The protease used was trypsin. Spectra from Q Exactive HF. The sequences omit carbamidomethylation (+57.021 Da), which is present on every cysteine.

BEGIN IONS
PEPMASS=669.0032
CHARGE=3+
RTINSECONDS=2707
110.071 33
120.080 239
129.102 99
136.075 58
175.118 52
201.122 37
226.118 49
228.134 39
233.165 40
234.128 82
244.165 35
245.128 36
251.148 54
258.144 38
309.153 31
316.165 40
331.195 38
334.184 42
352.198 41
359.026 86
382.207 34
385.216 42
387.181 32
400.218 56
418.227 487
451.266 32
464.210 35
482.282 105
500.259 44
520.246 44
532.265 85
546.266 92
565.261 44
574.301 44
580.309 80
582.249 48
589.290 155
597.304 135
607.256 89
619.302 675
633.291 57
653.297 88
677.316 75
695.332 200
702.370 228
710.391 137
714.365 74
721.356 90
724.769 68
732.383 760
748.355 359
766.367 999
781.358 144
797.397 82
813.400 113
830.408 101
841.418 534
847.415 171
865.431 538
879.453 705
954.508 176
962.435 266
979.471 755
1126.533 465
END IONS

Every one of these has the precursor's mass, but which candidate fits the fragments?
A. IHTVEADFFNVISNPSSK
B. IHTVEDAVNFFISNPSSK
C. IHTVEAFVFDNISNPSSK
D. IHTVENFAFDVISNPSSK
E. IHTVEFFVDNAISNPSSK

Answer: B
b and y ions that find a matching peak: 9 for A, 14 for B, 8 for C, 9 for D and 8 for E.

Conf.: high, 99%
Fragment annotation:
b7 766.367
y7 732.383
b9 979.471
y8 879.453
y6 619.302
b8 865.431
y4 418.227
b10 1126.533
b7-H2O 748.355
b9-NH3 962.435
imm F 120.080
b6 695.332
b8-H2O 847.415
y1-H2O 129.102
y5 532.265
b5 580.309
b6-H2O 677.316
y7-H2O 714.365
y4-H2O 400.218
b2 251.148
b3-H2O 334.184
b3 352.198
int. TV 201.122
imm H 110.071
b4 451.266